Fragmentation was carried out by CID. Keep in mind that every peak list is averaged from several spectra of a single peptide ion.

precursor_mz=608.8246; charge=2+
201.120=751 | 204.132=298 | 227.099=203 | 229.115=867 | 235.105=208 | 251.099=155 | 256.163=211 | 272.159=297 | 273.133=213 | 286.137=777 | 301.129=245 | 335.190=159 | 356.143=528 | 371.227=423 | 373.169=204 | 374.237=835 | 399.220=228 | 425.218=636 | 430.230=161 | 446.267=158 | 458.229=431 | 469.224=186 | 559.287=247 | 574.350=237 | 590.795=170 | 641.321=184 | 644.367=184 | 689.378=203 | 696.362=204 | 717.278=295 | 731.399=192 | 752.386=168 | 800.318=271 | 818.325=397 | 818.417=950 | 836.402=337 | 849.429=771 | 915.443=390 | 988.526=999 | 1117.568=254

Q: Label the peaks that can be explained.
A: 204.132 y2 | 374.237 y4 | 574.350 y6 | 689.378 y7 | 818.417 y8 | 988.526 y10 | 1117.568 y11 | 559.287 y11²⁺ | 229.115 b2 | 286.137 b3 | 399.220 b4 | 201.120 a2 | 371.227 a4 | 373.169 internal DTVG

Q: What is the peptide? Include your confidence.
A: VEGIEDTVGIGK [high]

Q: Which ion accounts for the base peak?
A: m/z: 988.526 | Ion: y10 | Description: the last 10 residues (GIEDTVGIGK), charge 1+

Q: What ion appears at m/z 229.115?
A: The identity of the m/z 229.115 peak is b2: the first 2 residues (VE), charge 1+.